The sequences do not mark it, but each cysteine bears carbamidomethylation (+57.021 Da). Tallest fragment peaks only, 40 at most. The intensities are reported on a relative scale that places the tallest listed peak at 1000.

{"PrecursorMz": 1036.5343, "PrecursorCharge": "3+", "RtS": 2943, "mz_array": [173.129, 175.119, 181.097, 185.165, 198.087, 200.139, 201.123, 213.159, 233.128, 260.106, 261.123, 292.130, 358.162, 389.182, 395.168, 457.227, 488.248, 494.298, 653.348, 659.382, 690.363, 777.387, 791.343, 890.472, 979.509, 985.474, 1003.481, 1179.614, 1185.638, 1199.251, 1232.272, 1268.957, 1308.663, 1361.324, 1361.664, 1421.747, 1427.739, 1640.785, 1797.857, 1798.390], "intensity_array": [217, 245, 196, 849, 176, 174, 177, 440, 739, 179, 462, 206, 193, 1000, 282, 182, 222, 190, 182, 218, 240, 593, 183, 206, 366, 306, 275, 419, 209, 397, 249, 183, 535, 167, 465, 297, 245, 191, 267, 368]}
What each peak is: 494.298 -> y4; 979.509 -> y8; 1179.614 -> y10 +SL; 1308.663 -> y11 +E; 1421.747 -> y12 +I; 213.159 -> b2 +VL; 457.227 -> b4 +DE; 1185.638 -> b11; 1427.739 -> b13 +LE; 653.348 -> b6-H2O; 185.165 -> a2; 358.162 -> internal LDE
Possible peptides: {"VLDELTLSKADLEMQIESLNEELAYLK": "90%"}
Modified residues: none | Explained intensity: 32% | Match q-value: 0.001 | Residues the ladder does not order: V1-L2, D3-E4, L5-D11, L12-E13, M14-Q15, S18-L19, N20-L23, A24-K27

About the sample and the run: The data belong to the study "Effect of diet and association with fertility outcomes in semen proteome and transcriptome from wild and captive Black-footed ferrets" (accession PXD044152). Biological source: Mustela nigripes. Recorded for this sample: material: semen (pooled by diet group); method: C18 nanoLC 60 min, Orbitrap Exploris 480, data-dependent acquisition. Protease: trypsin.